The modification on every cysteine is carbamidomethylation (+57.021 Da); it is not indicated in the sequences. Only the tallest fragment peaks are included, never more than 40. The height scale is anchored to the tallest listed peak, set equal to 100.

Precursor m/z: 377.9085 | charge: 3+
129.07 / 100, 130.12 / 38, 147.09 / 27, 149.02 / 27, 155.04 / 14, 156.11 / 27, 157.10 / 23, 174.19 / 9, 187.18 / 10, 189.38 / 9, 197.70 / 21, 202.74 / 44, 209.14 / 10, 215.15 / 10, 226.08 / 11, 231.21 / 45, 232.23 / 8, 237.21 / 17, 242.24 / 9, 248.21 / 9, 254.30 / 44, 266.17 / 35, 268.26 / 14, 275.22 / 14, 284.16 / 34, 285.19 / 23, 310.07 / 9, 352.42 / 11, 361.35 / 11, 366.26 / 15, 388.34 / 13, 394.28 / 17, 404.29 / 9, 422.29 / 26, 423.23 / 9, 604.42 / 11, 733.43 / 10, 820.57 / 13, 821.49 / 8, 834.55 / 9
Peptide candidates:
- RKHLTLVHK 0.99
PTMs: none; Formula: C51H90N18O11; Calculated monoisotopic mass: 1130.7036 Da; Precursor error: +0.0 ppm; Explained intensity: 36%; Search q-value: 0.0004; Protein: 3-isopropylmalate dehydrogenase (leuB, I7G821); Measured neutral mass: 1130.704 Da
Peak labels:
mz,ion
129.07,a1 or y1-18
147.09,y1
266.17,y2-18
268.26,b4^2 or b2-17
284.16,y2
366.26,b6-18^2 or y3-17
394.28,a3
404.29,b3-18
422.29,b3
423.23,b3 M+1

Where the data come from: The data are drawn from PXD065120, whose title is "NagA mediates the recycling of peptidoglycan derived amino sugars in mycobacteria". The sample under study is from Mycolicibacterium smegmatis. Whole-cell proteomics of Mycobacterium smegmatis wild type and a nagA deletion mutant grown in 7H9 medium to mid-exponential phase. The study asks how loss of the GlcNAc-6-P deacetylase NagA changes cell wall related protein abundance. Conditions of this sample: material: whole cells; medium: Middlebrook 7H9; time: mid-exponential phase (OD600 0.8); genotype: nagA deletion mutant. The peptides result from digestion with trypsin. The instrument used was Orbitrap Fusion. MS2 resolution: low (0.5 m/z tolerance).